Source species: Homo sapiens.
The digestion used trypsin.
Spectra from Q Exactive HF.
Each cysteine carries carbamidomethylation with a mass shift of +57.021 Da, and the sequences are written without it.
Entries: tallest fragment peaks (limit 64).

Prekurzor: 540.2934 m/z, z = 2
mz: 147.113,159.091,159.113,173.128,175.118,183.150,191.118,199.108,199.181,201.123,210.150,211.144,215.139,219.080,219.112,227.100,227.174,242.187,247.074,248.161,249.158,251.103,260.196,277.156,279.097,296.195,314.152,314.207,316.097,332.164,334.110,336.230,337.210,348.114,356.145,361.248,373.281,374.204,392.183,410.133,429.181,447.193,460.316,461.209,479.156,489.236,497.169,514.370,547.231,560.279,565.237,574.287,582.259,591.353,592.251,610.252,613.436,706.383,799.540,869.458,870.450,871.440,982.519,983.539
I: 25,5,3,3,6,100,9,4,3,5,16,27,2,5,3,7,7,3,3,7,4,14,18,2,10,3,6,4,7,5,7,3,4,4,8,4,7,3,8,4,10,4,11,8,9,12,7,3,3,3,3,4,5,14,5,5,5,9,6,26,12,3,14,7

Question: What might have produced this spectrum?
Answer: PLYDMSLLK (99%)

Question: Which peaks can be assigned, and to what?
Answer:
147.113	y1
173.128	int. SL-CO
183.150	a2
199.181	int. LL-CO
201.123	int. SL
211.144	b2
219.080	int. MS
227.174	int. LL
242.187	y2-H2O
247.074	int. DM
249.158	int. LY-CO
251.103	int. YD-CO
260.196	y2
277.156	int. LY
279.097	int. YD
296.195	int. SLL-H2O
314.152	int. MSL-H2O
314.207	int. SLL
316.097	int. DMS-H2O
332.164	int. MSL
334.110	int. DMS
373.281	y3
374.204	b3
392.183	int. LYD
447.193	int. DMSL
460.316	y4
489.236	b4
497.169	int. YDMS
591.353	y5
706.383	y6
869.458	y7
982.519	y8

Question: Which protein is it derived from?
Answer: Prostate-specific antigen (KLK3, P07288), residues 99 to 107.